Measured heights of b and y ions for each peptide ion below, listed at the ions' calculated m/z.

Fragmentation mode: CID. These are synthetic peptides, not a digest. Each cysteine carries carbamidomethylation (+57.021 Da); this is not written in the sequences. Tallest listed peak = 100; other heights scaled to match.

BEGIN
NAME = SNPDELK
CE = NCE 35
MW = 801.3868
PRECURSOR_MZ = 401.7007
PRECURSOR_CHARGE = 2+
| mz | Intensity | Ion |
| :--- | :--- | :--- |
| 147.113 | 2 | y(1) |
| 202.082 | 40 | b(2) |
| 252.637 | 1 | y(4) 2+ |
| 260.197 | 4 | y(2) |
| 299.135 | 1 | b(3) |
| 301.163 | 11 | y(5) 2+ |
| 358.185 | 2 | y(6) 2+ |
| 389.239 | 1 | y(3) |
| 414.162 | 1 | b(4) |
| 504.266 | 1 | y(4) |
| 543.205 | 2 | b(5) |
| 601.319 | 100 | y(5) |
| 656.289 | 1 | b(6) |
| 715.362 | 1 | y(6) |
END

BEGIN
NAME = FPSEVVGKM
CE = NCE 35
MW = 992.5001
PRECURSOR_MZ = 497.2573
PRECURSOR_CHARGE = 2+
| mz | Intensity | Ion |
| :--- | :--- | :--- |
| 150.058 | 5 | y(1) |
| 245.128 | 20 | b(2) |
| 267.159 | 2 | y(5) 2+ |
| 278.153 | 5 | y(2) |
| 332.160 | 7 | b(3) |
| 335.175 | 16 | y(3) |
| 375.197 | 4 | y(7) 2+ |
| 422.732 | 29 | b(8) 2+ |
| 423.723 | 100 | y(8) 2+ |
| 434.243 | 18 | y(4) |
| 461.203 | 13 | b(4) |
| 533.312 | 12 | y(5) |
| 560.271 | 15 | b(5) |
| 659.340 | 21 | b(6) |
| 662.354 | 9 | y(6) |
| 716.361 | 14 | b(7) |
| 749.386 | 47 | y(7) |
| 844.456 | 24 | b(8) |
| 846.439 | 13 | y(8) |
END

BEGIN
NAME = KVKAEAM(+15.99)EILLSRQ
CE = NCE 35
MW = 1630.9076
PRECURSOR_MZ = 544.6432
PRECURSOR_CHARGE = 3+
| mz | Intensity | Ion |
| :--- | :--- | :--- |
| 214.155 | 1 | b(4) 2+ |
| 228.171 | 3 | b(2) |
| 252.150 | 1 | y(4) 2+ |
| 303.178 | 7 | y(2) |
| 308.692 | 4 | y(5) 2+ |
| 314.195 | 1 | b(6) 2+ |
| 356.266 | 8 | b(3) |
| 365.235 | 2 | y(6) 2+ |
| 387.713 | 5 | b(7) 2+ |
| 390.210 | 47 | y(3) |
| 427.303 | 3 | b(4) |
| 452.234 | 18 | b(8) 2+ |
| 503.273 | 76 | y(8) 2+ |
| 503.294 | 76 | y(4) |
| 508.776 | 71 | b(9) 2+ |
| 538.792 | 4 | y(9) 2+ |
| 556.345 | 12 | b(5) |
| 565.318 | 43 | b(10) 2+ |
| 603.313 | 1 | y(10) 2+ |
| 616.378 | 100 | y(5) |
| 621.860 | 29 | b(11) 2+ |
| 627.382 | 5 | b(6) |
| 638.832 | 2 | y(11) 2+ |
| 665.376 | 8 | b(12) 2+ |
| 702.879 | 9 | y(12) 2+ |
| 729.462 | 12 | y(6) |
| 743.427 | 55 | b(13) 2+ |
| 752.414 | 26 | y(13) 2+ |
| 774.418 | 5 | b(7) |
| 858.504 | 6 | y(7) |
| 903.460 | 7 | b(8) |
| 1005.540 | 1 | y(8) |
| 1016.544 | 5 | b(9) |
| 1076.577 | 1 | y(9) |
| 1129.629 | 1 | b(10) |
| 1205.620 | 1 | y(10) |
| 1242.713 | 1 | b(11) |
| 1276.657 | 1 | y(11) |
| 1329.745 | 1 | b(12) |
END

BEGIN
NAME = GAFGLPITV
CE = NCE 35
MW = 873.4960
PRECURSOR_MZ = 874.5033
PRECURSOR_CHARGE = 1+
| mz | Intensity | Ion |
| :--- | :--- | :--- |
| 276.134 | 1 | b(3) |
| 332.218 | 1 | y(3) |
| 333.156 | 1 | b(4) |
| 429.271 | 100 | y(4) |
| 446.240 | 11 | b(5) |
| 542.355 | 2 | y(5) |
| 543.293 | 5 | b(6) |
| 599.376 | 3 | y(6) |
| 656.377 | 30 | b(7) |
| 746.445 | 15 | y(7) |
| 757.424 | 34 | b(8) |
| 817.482 | 1 | y(8) |
END

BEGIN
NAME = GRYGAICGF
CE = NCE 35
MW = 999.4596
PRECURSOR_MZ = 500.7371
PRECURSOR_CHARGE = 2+
| mz | Intensity | Ion |
| :--- | :--- | :--- |
| 166.086 | 30 | y(1) |
| 214.130 | 3 | b(2) |
| 223.108 | 39 | y(2) |
| 253.130 | 2 | b(5) 2+ |
| 309.672 | 1 | b(6) 2+ |
| 377.193 | 3 | b(3) |
| 383.138 | 89 | y(3) |
| 389.687 | 11 | b(7) 2+ |
| 418.198 | 43 | b(8) 2+ |
| 434.215 | 6 | b(4) |
| 472.226 | 3 | y(8) 2+ |
| 496.222 | 1 | y(4) |
| 505.252 | 1 | b(5) |
| 567.260 | 2 | y(5) |
| 618.336 | 100 | b(6) |
| 624.281 | 12 | y(6) |
| 778.366 | 80 | b(7) |
| 787.344 | 10 | y(7) |
| 835.388 | 28 | b(8) |
END

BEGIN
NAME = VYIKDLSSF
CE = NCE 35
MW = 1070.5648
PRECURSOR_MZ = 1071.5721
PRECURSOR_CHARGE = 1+
| mz | Intensity | Ion |
| :--- | :--- | :--- |
| 340.150 | 1 | y(3) |
| 376.223 | 7 | b(3) |
| 453.234 | 1 | y(4) |
| 504.318 | 7 | b(4) |
| 568.261 | 1 | y(5) |
| 619.345 | 34 | b(5) |
| 696.356 | 46 | y(6) |
| 732.429 | 100 | b(6) |
| 809.440 | 37 | y(7) |
| 819.461 | 77 | b(7) |
| 906.493 | 81 | b(8) |
| 972.504 | 5 | y(8) |
END

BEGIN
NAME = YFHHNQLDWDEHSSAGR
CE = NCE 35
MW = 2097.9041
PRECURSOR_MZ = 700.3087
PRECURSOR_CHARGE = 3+
| mz | Intensity | Ion |
| :--- | :--- | :--- |
| 232.140 | 2 | y(2) |
| 293.132 | 1 | b(4) 2+ |
| 303.178 | 5 | y(3) |
| 307.654 | 14 | y(6) 2+ |
| 311.139 | 5 | b(2) |
| 350.154 | 1 | b(5) 2+ |
| 372.175 | 16 | y(7) 2+ |
| 390.210 | 19 | y(4) |
| 414.183 | 6 | b(6) 2+ |
| 448.198 | 36 | b(3) |
| 470.725 | 8 | b(7) 2+ |
| 477.242 | 65 | y(5) |
| 522.728 | 68 | y(9) 2+ |
| 528.238 | 18 | b(8) 2+ |
| 580.242 | 16 | y(10) 2+ |
| 585.257 | 33 | b(4) |
| 614.300 | 53 | y(6) |
| 636.784 | 22 | y(11) 2+ |
| 678.791 | 42 | b(10) 2+ |
| 700.813 | 1 | y(12) 2+ |
| 743.313 | 35 | b(11) 2+ |
| 743.343 | 35 | y(7) |
| 757.835 | 48 | y(13) 2+ |
| 811.842 | 22 | b(12) 2+ |
| 826.364 | 100 | y(14) 2+ |
| 827.358 | 34 | b(6) |
| 855.358 | 13 | b(13) 2+ |
| 858.370 | 23 | y(8) |
| 894.893 | 31 | y(15) 2+ |
| 898.874 | 6 | b(14) 2+ |
| 940.442 | 12 | b(7) |
| 962.904 | 5 | b(16) 2+ |
| 968.428 | 2 | y(16) 2+ |
| 1044.449 | 16 | y(9) |
| 1055.469 | 48 | b(8) |
| 1159.476 | 15 | y(10) |
| 1241.549 | 1 | b(9) |
| 1272.560 | 3 | y(11) |
| 1356.576 | 16 | b(10) |
| 1400.619 | 2 | y(12) |
| 1485.618 | 7 | b(11) |
| 1514.662 | 1 | y(13) |
END

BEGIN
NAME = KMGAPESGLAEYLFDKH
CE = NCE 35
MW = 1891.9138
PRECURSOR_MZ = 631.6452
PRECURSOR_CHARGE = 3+
| mz | Intensity | Ion |
| :--- | :--- | :--- |
| 200.103 | 1 | y(3) 2+ |
| 243.131 | 1 | b(5) 2+ |
| 260.143 | 1 | b(2) |
| 273.637 | 1 | y(4) 2+ |
| 284.172 | 6 | y(2) |
| 317.164 | 1 | b(3) |
| 330.179 | 1 | y(5) 2+ |
| 379.679 | 1 | b(8) 2+ |
| 388.201 | 9 | b(4) |
| 399.199 | 3 | y(3) |
| 411.711 | 5 | y(6) 2+ |
| 436.221 | 1 | b(9) 2+ |
| 471.739 | 1 | b(10) 2+ |
| 476.232 | 2 | y(7) 2+ |
| 485.254 | 1 | b(5) |
| 511.751 | 6 | y(8) 2+ |
| 536.261 | 2 | b(11) 2+ |
| 546.267 | 13 | y(4) |
| 568.293 | 1 | y(9) 2+ |
| 596.803 | 1 | y(10) 2+ |
| 614.297 | 3 | b(6) |
| 617.792 | 3 | b(12) 2+ |
| 640.320 | 2 | y(11) 2+ |
| 659.351 | 9 | y(5) |
| 674.334 | 2 | b(13) 2+ |
| 701.329 | 1 | b(7) |
| 704.841 | 1 | y(12) 2+ |
| 747.869 | 2 | b(14) 2+ |
| 753.367 | 39 | y(13) 2+ |
| 758.350 | 6 | b(8) |
| 788.886 | 2 | y(14) 2+ |
| 805.382 | 12 | b(15) 2+ |
| 817.396 | 50 | y(15) 2+ |
| 822.414 | 10 | y(6) |
| 869.429 | 5 | b(16) 2+ |
| 871.434 | 9 | b(9) |
| 882.917 | 100 | y(16) 2+ |
| 942.471 | 5 | b(10) |
| 951.457 | 7 | y(7) |
| 1022.494 | 5 | y(8) |
| 1071.514 | 7 | b(11) |
| 1135.578 | 1 | y(9) |
| 1192.600 | 1 | y(10) |
| 1234.577 | 3 | b(12) |
| 1279.632 | 1 | y(11) |
| 1347.661 | 1 | b(13) |
| 1408.674 | 1 | y(12) |
| 1494.730 | 1 | b(14) |
| 1505.727 | 1 | y(13) |
| 1576.764 | 1 | y(14) |
| 1609.757 | 1 | b(15) |
END

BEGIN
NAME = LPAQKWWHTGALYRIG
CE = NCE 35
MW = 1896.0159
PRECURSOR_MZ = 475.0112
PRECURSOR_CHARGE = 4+
| mz | Intensity | Ion |
| :--- | :--- | :--- |
| 173.116 | 3 | y(3) 2+ |
| 189.123 | 1 | y(2) |
| 211.144 | 1 | b(2) |
| 254.648 | 1 | y(4) 2+ |
| 269.671 | 1 | b(5) 2+ |
| 282.181 | 1 | b(3) |
| 311.190 | 3 | y(5) 2+ |
| 345.224 | 2 | y(3) |
| 349.856 | 1 | b(8) 3+ |
| 362.711 | 1 | b(6) 2+ |
| 375.219 | 1 | y(7) 2+ |
| 383.538 | 1 | b(9) 3+ |
| 391.877 | 1 | y(10) 3+ |
| 402.545 | 3 | b(10) 3+ |
| 425.743 | 2 | y(8) 2+ |
| 426.224 | 5 | b(11) 3+ |
| 453.903 | 3 | y(11) 3+ |
| 463.919 | 4 | b(12) 3+ |
| 494.272 | 1 | y(9) 2+ |
| 496.602 | 1 | y(12) 3+ |
| 508.288 | 13 | y(4) |
| 518.273 | 2 | b(13) 3+ |
| 524.280 | 5 | b(8) 2+ |
| 538.335 | 2 | b(5) |
| 539.288 | 1 | y(13) 3+ |
| 562.967 | 11 | y(14) 3+ |
| 570.307 | 2 | b(14) 3+ |
| 574.804 | 1 | b(9) 2+ |
| 587.312 | 2 | y(10) 2+ |
| 595.318 | 100 | y(15) 3+ |
| 603.314 | 2 | b(10) 2+ |
| 608.002 | 1 | b(15) 3+ |
| 621.372 | 4 | y(5) |
| 638.833 | 16 | b(11) 2+ |
| 680.352 | 1 | y(11) 2+ |
| 692.409 | 1 | y(6) |
| 695.375 | 4 | b(12) 2+ |
| 724.414 | 1 | b(6) |
| 744.399 | 2 | y(12) 2+ |
| 749.430 | 1 | y(7) |
| 808.428 | 1 | y(13) 2+ |
| 850.478 | 1 | y(8) |
| 892.473 | 1 | y(15) 2+ |
| 911.499 | 1 | b(15) 2+ |
| 1047.552 | 1 | b(8) |
| 1148.600 | 1 | b(9) |
END